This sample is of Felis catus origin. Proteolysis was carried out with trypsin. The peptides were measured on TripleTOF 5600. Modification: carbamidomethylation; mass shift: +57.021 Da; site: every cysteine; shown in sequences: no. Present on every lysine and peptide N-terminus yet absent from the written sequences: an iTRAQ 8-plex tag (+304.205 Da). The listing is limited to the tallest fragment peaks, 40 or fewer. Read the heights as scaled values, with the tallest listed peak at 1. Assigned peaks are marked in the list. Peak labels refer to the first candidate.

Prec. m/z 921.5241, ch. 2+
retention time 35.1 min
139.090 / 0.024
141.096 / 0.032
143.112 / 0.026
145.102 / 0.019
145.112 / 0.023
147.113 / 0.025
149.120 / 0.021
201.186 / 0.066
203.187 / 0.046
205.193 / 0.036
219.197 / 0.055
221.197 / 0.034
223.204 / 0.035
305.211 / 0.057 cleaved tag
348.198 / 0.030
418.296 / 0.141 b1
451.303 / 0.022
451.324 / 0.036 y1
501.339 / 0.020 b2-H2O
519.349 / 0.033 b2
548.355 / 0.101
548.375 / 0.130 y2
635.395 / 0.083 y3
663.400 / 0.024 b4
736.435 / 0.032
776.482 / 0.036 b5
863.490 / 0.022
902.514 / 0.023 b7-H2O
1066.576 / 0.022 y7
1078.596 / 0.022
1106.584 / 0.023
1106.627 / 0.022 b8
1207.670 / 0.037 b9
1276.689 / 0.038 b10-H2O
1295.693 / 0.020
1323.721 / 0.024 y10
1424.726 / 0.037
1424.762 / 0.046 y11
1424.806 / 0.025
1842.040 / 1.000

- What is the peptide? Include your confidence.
  LTGSLSGWTSPK (prob. 99%)

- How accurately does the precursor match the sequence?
  Referenced to the computed m/z of 921.5327, the error is -9.3 ppm.

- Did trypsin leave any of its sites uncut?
  No missed cleavages.

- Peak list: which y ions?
  y1, y2, y3, y7, y10 and y11.

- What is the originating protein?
  Aconitate hydratase, mitochondrial (ACO2, A0ABI8ADN6), residues 241 to 252.